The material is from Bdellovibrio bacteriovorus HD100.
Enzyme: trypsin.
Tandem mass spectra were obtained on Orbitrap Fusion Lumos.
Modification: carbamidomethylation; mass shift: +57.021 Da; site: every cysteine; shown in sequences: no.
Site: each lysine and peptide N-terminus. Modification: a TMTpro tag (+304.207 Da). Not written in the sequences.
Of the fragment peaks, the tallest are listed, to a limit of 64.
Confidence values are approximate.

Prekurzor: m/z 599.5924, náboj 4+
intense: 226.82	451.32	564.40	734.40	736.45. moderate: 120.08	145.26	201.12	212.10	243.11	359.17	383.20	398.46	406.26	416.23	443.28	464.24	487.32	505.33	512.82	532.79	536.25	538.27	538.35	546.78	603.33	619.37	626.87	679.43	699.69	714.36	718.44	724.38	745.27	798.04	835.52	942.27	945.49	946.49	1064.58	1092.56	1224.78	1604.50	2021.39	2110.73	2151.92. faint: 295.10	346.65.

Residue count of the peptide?
It has 16 residues.

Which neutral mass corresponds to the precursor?
2394.340 Da [(m/z − 1.00728) × 4].

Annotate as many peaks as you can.
* 451.32 = y1
* 734.40 = b4
* 736.45 = y4
* 564.40 = y2
* 945.49 = b6
* 406.26 = b1
* 120.08 = imm F
* 505.33 = b2
* 679.43 = y3
* 835.52 = y5
* 212.10 = PN internal
* 619.37 = b3
* 714.36 = PNFLNQ internal
* 359.17 = PNF internal
* 243.11 = NQ internal
* 1092.56 = b7
* 718.44 = y4-H2O
* 487.32 = b2-H2O

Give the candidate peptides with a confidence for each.
TVNDPNFLNQLVGDIK
How sure: secure, 99%
Also possible: n/a

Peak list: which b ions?
b1, b2, b3, b4, b6 and b7.